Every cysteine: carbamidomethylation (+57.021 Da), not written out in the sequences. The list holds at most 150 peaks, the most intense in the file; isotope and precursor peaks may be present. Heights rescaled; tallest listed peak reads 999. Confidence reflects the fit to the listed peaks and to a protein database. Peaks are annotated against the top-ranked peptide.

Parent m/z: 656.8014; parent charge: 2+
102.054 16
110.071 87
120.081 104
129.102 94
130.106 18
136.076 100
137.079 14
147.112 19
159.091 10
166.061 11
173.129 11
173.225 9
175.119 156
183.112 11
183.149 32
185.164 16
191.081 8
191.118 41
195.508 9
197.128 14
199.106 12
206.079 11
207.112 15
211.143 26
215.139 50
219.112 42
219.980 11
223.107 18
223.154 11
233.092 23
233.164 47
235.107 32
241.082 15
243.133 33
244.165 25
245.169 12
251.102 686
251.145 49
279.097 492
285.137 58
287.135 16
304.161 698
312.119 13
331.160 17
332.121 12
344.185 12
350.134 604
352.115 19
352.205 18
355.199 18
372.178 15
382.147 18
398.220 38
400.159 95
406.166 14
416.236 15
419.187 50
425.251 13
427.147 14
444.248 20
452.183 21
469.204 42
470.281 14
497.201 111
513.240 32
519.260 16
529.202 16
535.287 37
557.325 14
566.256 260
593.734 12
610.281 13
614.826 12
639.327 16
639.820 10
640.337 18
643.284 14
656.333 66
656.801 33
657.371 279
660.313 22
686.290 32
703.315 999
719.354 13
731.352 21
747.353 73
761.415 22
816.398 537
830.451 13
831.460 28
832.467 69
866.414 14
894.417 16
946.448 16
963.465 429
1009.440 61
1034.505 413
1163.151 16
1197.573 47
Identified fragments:
102.054 → immonium E
110.071 → immonium H
120.081 → immonium F
136.076 → immonium Y
137.079 → immonium Y isotope
175.119 → y1+
191.118 → int AF-CO
207.112 → int YA-CO
219.112 → int AF
235.107 → int YA
251.102 → a2+
279.097 → b2+
285.137 → int HF
287.135 → y2-NH3+
304.161 → y2+
332.121 → b3-H2O+
350.134 → b3+
398.220 → int FIH
400.159 → int HFD
419.187 → y3+
469.204 → a4+
497.201 → b4+
529.202 → int HFDE
566.256 → y4+
610.281 → b5+
656.801 → p++
686.290 → y5-NH3+
703.315 → y5+
816.398 → y6+
866.414 → a7+
894.417 → b7+
946.448 → y7-NH3+
963.465 → y7+
1009.440 → b8+
1034.505 → y8+
1197.573 → y9+
Candidate: DYAFIHFDER 99%
Mods: none
Chemical formula: C61H81N15O18
Precursor error: -0.1 ppm
Bond coverage: 9 of 9
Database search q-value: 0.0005
Precursor neutral mass: 1311.588 Da
Order not shown by the fragments: none

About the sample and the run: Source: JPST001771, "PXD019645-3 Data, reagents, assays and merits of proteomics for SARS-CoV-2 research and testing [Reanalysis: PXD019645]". Sample conditions: material: cells. The proteins underwent trypsin digestion. Instrument used: Orbitrap Fusion Lumos.